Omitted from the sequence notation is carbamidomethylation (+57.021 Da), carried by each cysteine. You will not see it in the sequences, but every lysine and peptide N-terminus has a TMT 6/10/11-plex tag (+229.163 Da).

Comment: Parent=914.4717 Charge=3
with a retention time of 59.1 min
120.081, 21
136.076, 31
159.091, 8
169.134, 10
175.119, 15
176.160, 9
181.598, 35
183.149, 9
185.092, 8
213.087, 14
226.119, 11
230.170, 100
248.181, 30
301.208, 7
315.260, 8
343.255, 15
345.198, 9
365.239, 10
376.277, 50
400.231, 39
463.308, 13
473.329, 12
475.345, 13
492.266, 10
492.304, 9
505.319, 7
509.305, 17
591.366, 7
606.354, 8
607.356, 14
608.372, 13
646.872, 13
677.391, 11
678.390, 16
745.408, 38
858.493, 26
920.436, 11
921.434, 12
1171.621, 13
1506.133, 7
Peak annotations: {"y1": 376.277, "y2": 463.308, "y4": 591.366, "b1": 343.255, "b4": 745.408, "b5": 858.493, "b8": 1171.621, "a1": 315.260, "imm. Y": 136.076, "imm. W": 159.091, "whole tag": 230.170}
Top candidate: LWSEIPSEIAIDDYDSSGASK - 90%
PTMs: only the fixed ones
Elemental formula: C116[13C]8H191N25[15N]2O42
Monoisotopic mass: 2740.3849 Da
Intensity explained: 43%
Bond coverage: 7 of 20
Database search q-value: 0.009

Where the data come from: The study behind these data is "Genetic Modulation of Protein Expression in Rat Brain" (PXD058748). Source organism: Rattus norvegicus. Cleavage enzyme: trypsin. For these measurements the instrument was Orbitrap Fusion and fragmentation was done by HCD.